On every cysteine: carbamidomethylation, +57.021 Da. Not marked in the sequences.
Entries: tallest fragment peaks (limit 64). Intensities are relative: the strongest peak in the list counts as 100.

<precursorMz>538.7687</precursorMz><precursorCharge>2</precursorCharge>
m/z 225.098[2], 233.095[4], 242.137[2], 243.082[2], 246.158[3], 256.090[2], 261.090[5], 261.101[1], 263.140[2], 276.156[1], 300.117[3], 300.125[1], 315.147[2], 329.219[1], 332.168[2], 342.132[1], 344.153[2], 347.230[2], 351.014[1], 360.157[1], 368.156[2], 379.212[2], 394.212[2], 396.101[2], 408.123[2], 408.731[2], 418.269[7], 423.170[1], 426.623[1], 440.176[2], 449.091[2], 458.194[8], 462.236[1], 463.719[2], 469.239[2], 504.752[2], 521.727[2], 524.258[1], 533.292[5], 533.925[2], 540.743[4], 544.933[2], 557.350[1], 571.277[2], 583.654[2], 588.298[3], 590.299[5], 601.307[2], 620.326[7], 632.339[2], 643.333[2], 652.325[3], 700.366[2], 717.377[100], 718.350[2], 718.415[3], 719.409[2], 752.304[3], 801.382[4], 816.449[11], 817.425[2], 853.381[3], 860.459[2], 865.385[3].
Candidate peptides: {"EMVPSDASLK": "confident, 99%"}
Error: +0.8 ppm | Explained intensity: 58% | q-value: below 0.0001 | Taxon: Brucella abortus | Neutral mass: 1075.523 Da
Identified fragments: 347.230 y3, 418.269 y4, 533.292 y5, 620.326 y6, 717.377 y7, 816.449 y8, 408.731 y8^2, 261.090 b2, 360.157 b3, 329.219 y3-18, 243.082 b2-18, 233.095 a2, 332.168 a3, 300.117 int. PSD, 571.277 int. PSDASL

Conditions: The sample comes from Brucella abortus. Conditions of this sample: material: cell lysate; extract: Strep-tag affinity pull-down of MpcA (MagStrep XT beads). The protease used was trypsin. Instrument | timsTOF Pro.